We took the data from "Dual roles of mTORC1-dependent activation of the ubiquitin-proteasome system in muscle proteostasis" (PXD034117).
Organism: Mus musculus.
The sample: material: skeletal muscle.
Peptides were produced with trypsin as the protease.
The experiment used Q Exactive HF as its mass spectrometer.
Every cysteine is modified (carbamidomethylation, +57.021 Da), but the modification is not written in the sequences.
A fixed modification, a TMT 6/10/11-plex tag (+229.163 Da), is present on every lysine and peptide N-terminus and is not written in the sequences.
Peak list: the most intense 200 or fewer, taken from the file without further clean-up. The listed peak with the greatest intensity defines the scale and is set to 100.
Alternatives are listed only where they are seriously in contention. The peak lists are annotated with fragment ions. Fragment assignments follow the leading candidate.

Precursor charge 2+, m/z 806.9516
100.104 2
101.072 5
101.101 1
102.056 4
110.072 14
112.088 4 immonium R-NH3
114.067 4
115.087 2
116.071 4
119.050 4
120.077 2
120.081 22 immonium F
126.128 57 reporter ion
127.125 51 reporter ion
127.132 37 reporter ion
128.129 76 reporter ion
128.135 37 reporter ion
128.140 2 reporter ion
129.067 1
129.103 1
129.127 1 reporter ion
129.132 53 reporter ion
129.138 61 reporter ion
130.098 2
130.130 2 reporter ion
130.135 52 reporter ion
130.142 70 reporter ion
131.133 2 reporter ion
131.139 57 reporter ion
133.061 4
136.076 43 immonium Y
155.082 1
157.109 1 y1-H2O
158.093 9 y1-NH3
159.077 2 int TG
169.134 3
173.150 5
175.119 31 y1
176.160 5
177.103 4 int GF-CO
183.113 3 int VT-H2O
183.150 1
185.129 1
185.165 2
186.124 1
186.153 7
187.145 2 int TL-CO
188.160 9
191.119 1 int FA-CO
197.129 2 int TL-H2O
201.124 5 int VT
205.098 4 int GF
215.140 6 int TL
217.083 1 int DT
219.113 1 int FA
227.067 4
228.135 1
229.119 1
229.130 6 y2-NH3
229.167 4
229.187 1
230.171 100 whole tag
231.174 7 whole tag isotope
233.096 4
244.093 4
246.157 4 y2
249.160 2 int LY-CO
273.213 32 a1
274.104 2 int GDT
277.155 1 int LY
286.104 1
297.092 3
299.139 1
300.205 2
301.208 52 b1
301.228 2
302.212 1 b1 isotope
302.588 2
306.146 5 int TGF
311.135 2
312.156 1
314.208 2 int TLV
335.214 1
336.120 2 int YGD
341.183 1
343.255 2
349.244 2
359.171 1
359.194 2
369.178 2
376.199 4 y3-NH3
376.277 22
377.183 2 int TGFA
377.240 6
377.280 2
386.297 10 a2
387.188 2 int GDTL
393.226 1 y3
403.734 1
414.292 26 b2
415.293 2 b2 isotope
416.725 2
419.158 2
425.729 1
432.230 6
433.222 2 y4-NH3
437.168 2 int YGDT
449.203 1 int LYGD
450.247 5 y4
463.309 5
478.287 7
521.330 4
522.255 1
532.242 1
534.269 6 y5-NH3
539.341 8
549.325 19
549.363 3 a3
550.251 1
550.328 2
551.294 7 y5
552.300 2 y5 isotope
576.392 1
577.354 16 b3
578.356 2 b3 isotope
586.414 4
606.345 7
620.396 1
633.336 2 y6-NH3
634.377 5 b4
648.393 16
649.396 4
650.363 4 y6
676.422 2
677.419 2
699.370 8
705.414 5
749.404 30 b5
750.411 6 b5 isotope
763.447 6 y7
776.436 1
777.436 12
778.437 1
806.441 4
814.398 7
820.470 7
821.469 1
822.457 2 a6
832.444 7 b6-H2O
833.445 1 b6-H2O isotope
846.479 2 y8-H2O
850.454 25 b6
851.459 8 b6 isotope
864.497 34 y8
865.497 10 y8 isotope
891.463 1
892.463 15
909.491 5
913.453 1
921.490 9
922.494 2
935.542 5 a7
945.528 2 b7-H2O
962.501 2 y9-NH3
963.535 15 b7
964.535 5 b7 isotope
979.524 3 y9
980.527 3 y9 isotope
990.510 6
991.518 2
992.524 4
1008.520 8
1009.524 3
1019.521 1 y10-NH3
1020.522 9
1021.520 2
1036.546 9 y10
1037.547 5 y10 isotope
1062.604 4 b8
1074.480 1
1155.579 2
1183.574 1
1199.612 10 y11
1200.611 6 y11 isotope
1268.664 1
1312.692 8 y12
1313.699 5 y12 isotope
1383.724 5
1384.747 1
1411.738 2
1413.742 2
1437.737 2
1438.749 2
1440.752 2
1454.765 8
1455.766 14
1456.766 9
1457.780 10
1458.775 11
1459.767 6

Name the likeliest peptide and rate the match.
ALYGDTLVTGFAR
Certainty: secure
Probably mixed in: FTAVEDQYYCVDCYK, 3+, precursor 807.05. Ions: y1 376.277, b2 478.287, y2 539.341, b3 549.325, b4 648.393, y3 699.370, b5 777.436, y4 814.398, b6 892.463, b7 1020.522